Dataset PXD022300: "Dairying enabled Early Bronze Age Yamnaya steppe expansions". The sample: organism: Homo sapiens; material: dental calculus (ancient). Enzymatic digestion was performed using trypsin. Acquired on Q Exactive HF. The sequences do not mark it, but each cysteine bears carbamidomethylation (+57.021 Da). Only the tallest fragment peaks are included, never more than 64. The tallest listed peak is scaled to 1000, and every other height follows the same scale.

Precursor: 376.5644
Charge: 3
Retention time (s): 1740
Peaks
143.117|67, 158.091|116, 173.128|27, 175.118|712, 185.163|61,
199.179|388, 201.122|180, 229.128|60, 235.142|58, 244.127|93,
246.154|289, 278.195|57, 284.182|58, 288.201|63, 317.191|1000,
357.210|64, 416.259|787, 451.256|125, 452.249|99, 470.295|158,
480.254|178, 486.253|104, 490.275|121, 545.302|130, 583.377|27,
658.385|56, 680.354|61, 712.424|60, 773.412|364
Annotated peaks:
175.118 y1
246.154 y2
317.191 y3
416.259 y4
545.302 y5
658.385 y6
773.412 y7
451.256 y8²⁺
470.295 b4
583.377 b5
712.424 b6
158.091 y1-NH3
229.128 y2-NH3
199.179 a2
244.127 int(KN(deam))
357.210 int(IKN(deam))
486.253 int(KN(deam)IE)
Proposed peptides:
- LIKN(deam)IEVAAR - 0.99
PTMs: deamidation on N4 | Chemical formula: C50H90N14O15 | Calculated monoisotopic mass: 1126.6710 Da | Explained intensity: 81% | Cleavages seen: 8 of 9 | Order not fixed by the main ion series: none